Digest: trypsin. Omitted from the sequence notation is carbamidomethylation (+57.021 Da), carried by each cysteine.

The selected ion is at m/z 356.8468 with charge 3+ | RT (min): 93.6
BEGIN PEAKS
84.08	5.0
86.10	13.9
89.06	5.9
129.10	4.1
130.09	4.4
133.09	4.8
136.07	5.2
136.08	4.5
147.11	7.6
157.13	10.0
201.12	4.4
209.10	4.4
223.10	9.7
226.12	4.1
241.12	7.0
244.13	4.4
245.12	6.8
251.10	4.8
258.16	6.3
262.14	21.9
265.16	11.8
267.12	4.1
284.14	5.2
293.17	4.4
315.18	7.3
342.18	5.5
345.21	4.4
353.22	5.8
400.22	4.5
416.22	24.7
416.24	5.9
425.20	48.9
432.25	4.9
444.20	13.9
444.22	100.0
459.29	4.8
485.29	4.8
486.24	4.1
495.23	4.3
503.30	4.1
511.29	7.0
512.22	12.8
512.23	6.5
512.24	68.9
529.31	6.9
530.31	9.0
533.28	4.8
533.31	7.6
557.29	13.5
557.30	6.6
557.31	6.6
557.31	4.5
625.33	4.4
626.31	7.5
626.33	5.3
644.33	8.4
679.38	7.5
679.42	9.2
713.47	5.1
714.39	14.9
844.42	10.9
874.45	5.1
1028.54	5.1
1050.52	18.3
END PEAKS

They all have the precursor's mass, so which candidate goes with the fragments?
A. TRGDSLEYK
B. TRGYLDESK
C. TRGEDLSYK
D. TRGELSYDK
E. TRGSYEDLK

TRGELSYDK (D). Matched b and y fragment ions: 2 for A, 2 for B, 4 for C, 9 for D and 2 for E.

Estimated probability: 99%
Explained peaks: y1-H2O 129.10, y1-NH3 130.09, y2-H2O 244.13, y2-NH3 245.12, internal-SY 251.10, b2 258.16, y2 262.14, b3 315.18, y3 425.20, b4 444.22, y4 512.24, a5 529.31, b5 557.31, y5 625.33, b6-H2O 626.33, b6 644.33